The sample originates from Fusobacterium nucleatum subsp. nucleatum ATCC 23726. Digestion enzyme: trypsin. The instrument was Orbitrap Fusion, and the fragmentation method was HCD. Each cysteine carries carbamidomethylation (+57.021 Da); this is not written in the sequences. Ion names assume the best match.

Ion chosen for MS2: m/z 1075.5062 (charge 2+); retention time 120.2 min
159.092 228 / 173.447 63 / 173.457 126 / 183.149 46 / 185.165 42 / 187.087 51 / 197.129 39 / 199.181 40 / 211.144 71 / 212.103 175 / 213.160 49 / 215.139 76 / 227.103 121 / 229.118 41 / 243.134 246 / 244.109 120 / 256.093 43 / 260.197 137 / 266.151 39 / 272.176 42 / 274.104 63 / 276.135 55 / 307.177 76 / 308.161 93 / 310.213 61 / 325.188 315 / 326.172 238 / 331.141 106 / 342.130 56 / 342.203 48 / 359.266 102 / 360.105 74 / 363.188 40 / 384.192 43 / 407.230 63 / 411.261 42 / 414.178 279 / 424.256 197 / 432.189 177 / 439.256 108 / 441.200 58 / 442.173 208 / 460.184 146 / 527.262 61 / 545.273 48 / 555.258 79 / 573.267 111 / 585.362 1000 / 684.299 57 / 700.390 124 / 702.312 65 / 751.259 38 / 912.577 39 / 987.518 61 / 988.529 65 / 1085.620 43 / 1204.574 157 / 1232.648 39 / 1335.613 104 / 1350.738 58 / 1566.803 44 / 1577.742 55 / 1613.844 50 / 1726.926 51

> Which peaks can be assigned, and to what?
260.20 y2 +LK | 359.27 y3 +V | 585.36 y5 +PE | 700.39 y6 +D | 987.52 y9 +GMV | 1204.57 y11 +GC | 1335.61 y12 +M | 1577.74 y14 +EI | 274.10 b3 +ESG | 460.18 b4 +W | 573.27 b5 +I | 702.31 b6 +E | 256.09 b3-H2O | 442.17 b4-H2O | 555.26 b5-H2O | 684.30 b6-H2O | 432.19 a4 | 545.27 a5 | 185.17 internal VL-CO | 213.16 internal VL | 215.14 internal IE-CO | 227.10 internal PE | 229.12 internal EV | 243.13 internal IE | 244.11 internal GW | 308.16 internal PEV-H2O | 326.17 internal PEV | 331.14 internal SGW | 342.13 internal DPE | 342.20 internal EVL | 439.26 internal PEVL | 441.20 internal VDPE | 159.09 W immonium | 988.53 y9 iso1

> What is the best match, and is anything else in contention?
ESGWIEIMGCGMVDPEVLK (confidence 99%)

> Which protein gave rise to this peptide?
Phenylalanine--tRNA ligase alpha subunit (pheS, Q8RHB4), residues 274 to 292.

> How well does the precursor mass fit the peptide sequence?
A theoretical m/z of 1075.5020 puts the error at +3.9 ppm.